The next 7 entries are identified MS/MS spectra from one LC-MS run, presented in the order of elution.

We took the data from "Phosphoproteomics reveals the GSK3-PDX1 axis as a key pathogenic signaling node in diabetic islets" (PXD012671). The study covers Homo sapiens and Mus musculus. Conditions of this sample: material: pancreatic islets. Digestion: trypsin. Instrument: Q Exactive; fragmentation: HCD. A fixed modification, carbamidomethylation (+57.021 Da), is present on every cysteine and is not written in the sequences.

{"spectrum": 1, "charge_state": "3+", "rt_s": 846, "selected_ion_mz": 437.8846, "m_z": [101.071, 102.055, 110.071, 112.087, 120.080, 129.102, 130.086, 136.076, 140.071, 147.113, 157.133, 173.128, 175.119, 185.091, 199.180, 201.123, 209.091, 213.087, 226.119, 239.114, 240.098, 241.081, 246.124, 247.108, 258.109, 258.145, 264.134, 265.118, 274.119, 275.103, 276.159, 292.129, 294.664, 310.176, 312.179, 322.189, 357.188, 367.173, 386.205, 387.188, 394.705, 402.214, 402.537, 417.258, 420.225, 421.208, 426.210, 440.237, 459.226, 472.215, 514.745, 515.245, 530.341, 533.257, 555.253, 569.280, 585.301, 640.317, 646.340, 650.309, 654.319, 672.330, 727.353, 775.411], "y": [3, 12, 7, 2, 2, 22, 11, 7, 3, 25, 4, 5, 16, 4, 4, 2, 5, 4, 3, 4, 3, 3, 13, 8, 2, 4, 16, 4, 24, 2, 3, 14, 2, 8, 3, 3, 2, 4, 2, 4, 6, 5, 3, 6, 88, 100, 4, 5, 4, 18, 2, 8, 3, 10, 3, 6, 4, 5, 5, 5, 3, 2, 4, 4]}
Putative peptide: RAEDLSAEQHR
Assignment confidence: highly likely, 90%
Runners-up: none in contention
Monoisotopic mass: 1310.6327 Da; Matched intensity: 16%; Protein: Membrane-bound glycerophospholipid O-acyltransferase 1 (MBOAT1, Q6ZNC8); Neutral mass: 1310.632 Da; Order not shown by the fragments: R1-E3
Fragment ions: 101.071 = imm(Q), 102.055 = imm(E), 110.071 = imm(H), 112.087 = imm(R-NH3), 175.119 = y1, 312.179 = y2, 357.188 = b3, 440.237 = y3, 472.215 = b4, 569.280 = y4, 585.301 = b5, 640.317 = y5, 654.319 = b6-H2O, 672.330 = b6, 727.353 = y6

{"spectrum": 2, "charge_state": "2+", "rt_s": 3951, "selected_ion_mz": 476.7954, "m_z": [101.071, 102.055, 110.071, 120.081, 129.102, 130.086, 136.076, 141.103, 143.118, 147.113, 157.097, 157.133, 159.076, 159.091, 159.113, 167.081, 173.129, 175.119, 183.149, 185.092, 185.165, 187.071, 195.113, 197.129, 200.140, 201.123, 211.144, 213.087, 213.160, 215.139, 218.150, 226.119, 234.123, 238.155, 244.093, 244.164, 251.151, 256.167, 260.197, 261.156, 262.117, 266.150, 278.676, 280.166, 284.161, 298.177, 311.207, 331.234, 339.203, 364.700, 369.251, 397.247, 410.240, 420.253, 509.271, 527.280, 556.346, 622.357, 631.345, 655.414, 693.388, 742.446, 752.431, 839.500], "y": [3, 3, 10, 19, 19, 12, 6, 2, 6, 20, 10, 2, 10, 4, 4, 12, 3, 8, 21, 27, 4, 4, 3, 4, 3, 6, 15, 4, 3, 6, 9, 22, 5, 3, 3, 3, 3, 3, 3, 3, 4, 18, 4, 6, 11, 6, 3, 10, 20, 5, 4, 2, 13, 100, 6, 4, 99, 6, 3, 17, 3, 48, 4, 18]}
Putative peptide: LPSVPQIAK
Assignment confidence: almost certain, 99%
Runners-up: none in contention
Monoisotopic mass: 951.5753 Da; Matched intensity: 78%; Neutral mass: 951.576 Da; Order not shown by the fragments: P5-Q6
Fragment ions: 101.071 = imm(Q), 129.102 = y1-H2O, 130.086 = y1-NH3, 147.113 = y1, 157.097 = int. PS-CO, 167.081 = int. PS-H2O, 183.149 = a2, 185.092 = int. PS, 197.129 = int. VP, 200.140 = y2-H2O, 201.123 = y2-NH3, 211.144 = b2, 218.150 = y2, 226.119 = int. PQ, 266.150 = int. PSV-H2O, 278.676 = y5++, 280.166 = b3-H2O, 284.161 = int. PSV, 298.177 = b3, 331.234 = y3, 339.203 = int. PQI, 369.251 = a4, 397.247 = b4, 410.240 = int. PQIA, 420.253 = y8++, 509.271 = int. PSVPQ, 556.346 = y5, 622.357 = b6, 655.414 = y6, 742.446 = y7, 839.500 = y8

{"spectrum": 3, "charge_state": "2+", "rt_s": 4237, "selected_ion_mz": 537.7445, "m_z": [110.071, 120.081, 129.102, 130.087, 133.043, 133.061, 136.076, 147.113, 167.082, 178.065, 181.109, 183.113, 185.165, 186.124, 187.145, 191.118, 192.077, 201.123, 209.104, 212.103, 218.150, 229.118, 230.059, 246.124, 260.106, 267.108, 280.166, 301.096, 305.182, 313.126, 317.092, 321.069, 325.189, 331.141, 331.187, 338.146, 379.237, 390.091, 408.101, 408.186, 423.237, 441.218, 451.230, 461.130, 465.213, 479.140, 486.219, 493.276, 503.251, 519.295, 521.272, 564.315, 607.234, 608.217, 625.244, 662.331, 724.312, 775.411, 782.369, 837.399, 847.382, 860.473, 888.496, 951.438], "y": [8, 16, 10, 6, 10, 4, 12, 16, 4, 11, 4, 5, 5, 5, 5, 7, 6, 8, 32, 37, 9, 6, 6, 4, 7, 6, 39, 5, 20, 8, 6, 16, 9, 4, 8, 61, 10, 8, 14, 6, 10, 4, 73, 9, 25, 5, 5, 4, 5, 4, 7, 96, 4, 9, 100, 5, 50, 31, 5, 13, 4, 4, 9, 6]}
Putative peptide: LDFEEFM[+15.9949]K
Assignment confidence: highly likely, 90%
Runners-up: none in contention
Monoisotopic mass: 1073.4739 Da; Matched intensity: 7%; Neutral mass: 1073.474 Da; Order not shown by the fragments: L1-D2, F3-E5, F6-M7
Fragment ions: 120.081 = imm(F), 129.102 = y1-H2O, 130.087 = y1-NH3, 147.113 = y1, 201.123 = a2, 229.118 = b2, 441.218 = y3, 782.369 = y6-CH4SO
Looks chimeric with: AHEILPNLVCCSAK, 3+, precursor 537.94. Ions: 209.104 = b2, 218.150 = y2, 305.182 = y3, 338.146 = b3, 451.230 = b4, 465.213 = y4, 564.315 = b5, 625.244 = y5, 724.312 = y6, 775.411 = b7, 837.399 = y7, 888.496 = b8, 951.438 = y8

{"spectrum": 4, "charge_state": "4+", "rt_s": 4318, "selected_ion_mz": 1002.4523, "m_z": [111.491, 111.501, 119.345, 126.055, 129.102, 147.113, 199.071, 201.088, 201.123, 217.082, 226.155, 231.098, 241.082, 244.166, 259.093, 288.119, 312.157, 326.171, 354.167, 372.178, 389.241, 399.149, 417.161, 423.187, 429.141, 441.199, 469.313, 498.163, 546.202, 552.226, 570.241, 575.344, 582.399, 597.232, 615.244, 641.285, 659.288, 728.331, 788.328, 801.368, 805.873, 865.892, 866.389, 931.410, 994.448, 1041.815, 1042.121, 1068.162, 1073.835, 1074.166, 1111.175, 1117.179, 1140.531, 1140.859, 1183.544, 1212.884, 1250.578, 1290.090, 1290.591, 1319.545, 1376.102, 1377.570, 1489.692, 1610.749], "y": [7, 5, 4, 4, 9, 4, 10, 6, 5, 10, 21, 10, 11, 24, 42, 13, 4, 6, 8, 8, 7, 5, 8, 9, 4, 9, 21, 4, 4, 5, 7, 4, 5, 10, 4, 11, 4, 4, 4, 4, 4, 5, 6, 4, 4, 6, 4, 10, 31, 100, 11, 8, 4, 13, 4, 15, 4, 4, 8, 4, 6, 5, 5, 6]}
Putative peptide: EEISEAEPGGGSLGDGRPPEESAHEMMEEEEEIPKPK
Assignment confidence: highly likely, 90%
Runners-up: none in contention
Monoisotopic mass: 4005.7732 Da; Matched intensity: 65%; Protein: Eukaryotic peptide chain release factor GTP-binding subunit ERF3A (GSPT1, P15170); Neutral mass: 4005.780 Da; Order not shown by the fragments: S4-E5, P8-L13, G14-D15, G16-R17, P18-E25, M26-E32, P34-K35
Fragment ions: 129.102 = y1-H2O, 147.113 = y1, 226.155 = y2-H2O, 231.098 = a2, 241.082 = b2-H2O, 244.166 = y2, 259.093 = b2, 288.119 = int. SEA, 354.167 = b3-H2O, 372.178 = b3, 417.161 = int. SEAE, 441.199 = b4-H2O, 469.313 = y4, 570.241 = b5-H2O, 582.399 = y5, 641.285 = b6-H2O, 659.288 = b6, 788.328 = b7, 801.368 = y13-NH3++, 1073.835 = y30+++, 1074.166 = y30+++ 13C, 1140.531 = y32+++, 1140.859 = y32+++ 13C, 1183.544 = y20++, 1290.090 = y22++, 1290.591 = y22++ 13C, 1376.102 = y24++, 1489.692 = y12

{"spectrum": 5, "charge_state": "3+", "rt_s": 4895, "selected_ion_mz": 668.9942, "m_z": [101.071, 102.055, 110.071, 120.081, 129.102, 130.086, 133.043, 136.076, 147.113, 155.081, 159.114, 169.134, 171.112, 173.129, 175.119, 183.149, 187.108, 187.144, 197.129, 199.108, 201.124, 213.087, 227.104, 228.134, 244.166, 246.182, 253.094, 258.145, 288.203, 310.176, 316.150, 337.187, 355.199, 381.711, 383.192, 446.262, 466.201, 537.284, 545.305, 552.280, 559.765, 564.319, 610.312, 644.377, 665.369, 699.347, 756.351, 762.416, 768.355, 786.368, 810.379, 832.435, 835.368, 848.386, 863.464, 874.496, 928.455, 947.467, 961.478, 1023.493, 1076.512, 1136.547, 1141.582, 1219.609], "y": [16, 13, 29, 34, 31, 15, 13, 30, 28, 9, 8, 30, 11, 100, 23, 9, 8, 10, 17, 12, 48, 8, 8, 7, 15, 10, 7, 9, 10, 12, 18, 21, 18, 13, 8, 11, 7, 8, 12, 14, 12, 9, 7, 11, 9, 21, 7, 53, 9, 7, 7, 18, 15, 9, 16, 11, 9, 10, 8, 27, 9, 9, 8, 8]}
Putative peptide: TVDSQGPTPVCTPTFLER
Assignment confidence: almost certain, 99%
Runners-up: none in contention
Monoisotopic mass: 2003.9622 Da; Matched intensity: 42%; Protein: MKI67 FHA domain-interacting nucleolar phosphoprotein (NIFK, Q9BYG3); Neutral mass: 2003.961 Da; Order not shown by the fragments: T1-V2, S4-T8, P9-V10, F15-E17
Fragment ions: 101.071 = imm(Q), 102.055 = imm(E), 120.081 = imm(F), 133.043 = imm(C(cam)), 173.129 = a2, 175.119 = y1, 201.124 = b2, 316.150 = b3, 381.711 = y6++, 564.319 = y4, 610.312 = y10++, 665.369 = y5, 762.416 = y6, 768.355 = b8-H2O, 786.368 = b8, 863.464 = y7, 1023.493 = y8, 1219.609 = y10

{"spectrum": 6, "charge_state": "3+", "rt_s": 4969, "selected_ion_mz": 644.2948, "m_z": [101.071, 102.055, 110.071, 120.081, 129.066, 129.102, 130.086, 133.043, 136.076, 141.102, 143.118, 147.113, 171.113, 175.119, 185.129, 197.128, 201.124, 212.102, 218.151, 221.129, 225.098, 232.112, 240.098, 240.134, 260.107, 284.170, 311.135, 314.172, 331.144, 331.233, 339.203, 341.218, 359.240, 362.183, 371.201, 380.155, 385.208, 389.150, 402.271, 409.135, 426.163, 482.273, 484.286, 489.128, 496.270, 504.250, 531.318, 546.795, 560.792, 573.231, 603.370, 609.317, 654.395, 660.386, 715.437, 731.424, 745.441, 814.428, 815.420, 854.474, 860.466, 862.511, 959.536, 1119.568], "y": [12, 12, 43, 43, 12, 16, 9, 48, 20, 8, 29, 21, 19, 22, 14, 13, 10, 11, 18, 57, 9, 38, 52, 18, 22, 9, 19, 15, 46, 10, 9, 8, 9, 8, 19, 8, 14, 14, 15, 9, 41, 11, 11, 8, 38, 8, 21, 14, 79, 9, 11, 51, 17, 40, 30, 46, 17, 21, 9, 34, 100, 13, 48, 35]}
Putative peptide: TFQM[+15.9949]DDYSLCGLISHK
Assignment confidence: highly likely, 90%
Runners-up: none in contention
Monoisotopic mass: 1929.8601 Da; Matched intensity: 23%; Protein: von Willebrand factor A domain-containing protein 5A (VWA5A, O00534); Neutral mass: 1929.863 Da; Order not shown by the fragments: T1-L9, G11-L12
Fragment ions: 101.071 = imm(Q), 110.071 = imm(H), 120.081 = imm(F), 129.102 = y1-H2O, 130.086 = y1-NH3, 133.043 = imm(C(cam)), 136.076 = imm(Y), 147.113 = y1, 221.129 = a2, 284.170 = y2, 371.201 = y3, 484.286 = y4, 654.395 = y6, 814.428 = y7

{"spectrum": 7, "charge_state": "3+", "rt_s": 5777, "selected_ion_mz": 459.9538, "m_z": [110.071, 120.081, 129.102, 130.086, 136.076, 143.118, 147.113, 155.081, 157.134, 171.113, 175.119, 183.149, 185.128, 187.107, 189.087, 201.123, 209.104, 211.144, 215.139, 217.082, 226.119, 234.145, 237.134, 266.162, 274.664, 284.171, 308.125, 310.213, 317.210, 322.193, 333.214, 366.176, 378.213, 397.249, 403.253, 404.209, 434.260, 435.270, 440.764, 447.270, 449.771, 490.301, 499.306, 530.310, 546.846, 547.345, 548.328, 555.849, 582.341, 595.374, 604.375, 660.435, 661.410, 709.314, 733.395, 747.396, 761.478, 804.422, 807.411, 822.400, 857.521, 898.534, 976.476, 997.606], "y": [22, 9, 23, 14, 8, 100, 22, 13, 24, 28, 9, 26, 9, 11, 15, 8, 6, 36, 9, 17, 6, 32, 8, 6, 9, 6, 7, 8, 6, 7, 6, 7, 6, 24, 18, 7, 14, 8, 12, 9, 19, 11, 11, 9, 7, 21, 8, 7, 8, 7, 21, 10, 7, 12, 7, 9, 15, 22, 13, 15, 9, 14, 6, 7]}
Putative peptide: GLPLVHTLITVSK
Assignment confidence: almost certain, 99%
Runners-up: none in contention
Monoisotopic mass: 1376.8391 Da; Matched intensity: 62%; Protein: Cystic fibrosis transmembrane conductance regulator (CFTR, P13569); Neutral mass: 1376.840 Da; Order not shown by the fragments: G1-L2
Fragment ions: 110.071 = imm(H), 129.102 = y1-H2O, 130.086 = y1-NH3, 143.118 = a2, 147.113 = y1, 171.113 = b2, 183.149 = int. LP-CO, 187.107 = int. VS, 201.123 = int. TV, 211.144 = int. LP, 215.139 = int. TL, 234.145 = y2, 237.134 = int. VH, 310.213 = int. PLV, 333.214 = y3, 403.253 = y11+++, 434.260 = y4, 440.764 = y8-H2O++, 447.270 = int. PLVH, 449.771 = y8++, 490.301 = y9-H2O++, 499.306 = y9++, 546.846 = y10-H2O++, 547.345 = y5, 555.849 = y10++, 595.374 = y11-H2O++, 604.375 = y11++, 660.435 = y6, 761.478 = y7, 898.534 = y8, 997.606 = y9